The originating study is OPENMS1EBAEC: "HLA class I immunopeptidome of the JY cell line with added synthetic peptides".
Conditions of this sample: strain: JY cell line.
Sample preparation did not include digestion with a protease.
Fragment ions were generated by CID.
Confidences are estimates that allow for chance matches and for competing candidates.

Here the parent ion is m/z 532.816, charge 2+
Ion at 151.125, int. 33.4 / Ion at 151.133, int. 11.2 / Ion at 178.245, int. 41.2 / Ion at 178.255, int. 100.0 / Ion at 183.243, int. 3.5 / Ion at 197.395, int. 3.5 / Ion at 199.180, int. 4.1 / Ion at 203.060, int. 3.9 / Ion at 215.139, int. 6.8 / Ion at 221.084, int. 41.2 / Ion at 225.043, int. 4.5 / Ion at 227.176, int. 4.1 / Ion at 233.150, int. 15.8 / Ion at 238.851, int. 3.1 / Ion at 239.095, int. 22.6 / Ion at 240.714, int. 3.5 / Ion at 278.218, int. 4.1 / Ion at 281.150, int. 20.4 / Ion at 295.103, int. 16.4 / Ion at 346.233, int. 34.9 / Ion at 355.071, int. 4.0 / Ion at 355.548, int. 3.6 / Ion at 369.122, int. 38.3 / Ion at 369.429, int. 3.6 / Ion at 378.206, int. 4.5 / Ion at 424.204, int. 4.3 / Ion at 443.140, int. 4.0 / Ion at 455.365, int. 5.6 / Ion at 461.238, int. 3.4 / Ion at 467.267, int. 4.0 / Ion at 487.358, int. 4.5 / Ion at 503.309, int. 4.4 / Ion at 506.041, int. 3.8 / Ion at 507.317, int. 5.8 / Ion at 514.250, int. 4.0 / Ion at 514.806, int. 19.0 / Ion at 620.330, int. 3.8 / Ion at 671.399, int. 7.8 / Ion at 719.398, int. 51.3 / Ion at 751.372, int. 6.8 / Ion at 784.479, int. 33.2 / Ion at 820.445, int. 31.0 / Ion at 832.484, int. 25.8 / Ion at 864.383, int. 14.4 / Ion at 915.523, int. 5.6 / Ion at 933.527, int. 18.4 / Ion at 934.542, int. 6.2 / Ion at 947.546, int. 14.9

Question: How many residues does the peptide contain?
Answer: The peptide has 9 residues.

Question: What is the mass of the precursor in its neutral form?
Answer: 1063.617 Da [(m/z − 1.00728) × 2].

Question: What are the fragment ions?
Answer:
y2 +TI	233.150
y3 +L	346.233
b2 +IL	227.176
b5 +YET	620.330
b6 +V	719.398
b7 +L	832.484
b8 +T	933.527
y2-H2O	215.139
y7-H2O	820.445
b8-H2O	915.523
a2	199.180

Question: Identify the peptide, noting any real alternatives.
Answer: ILYETVLTI 99%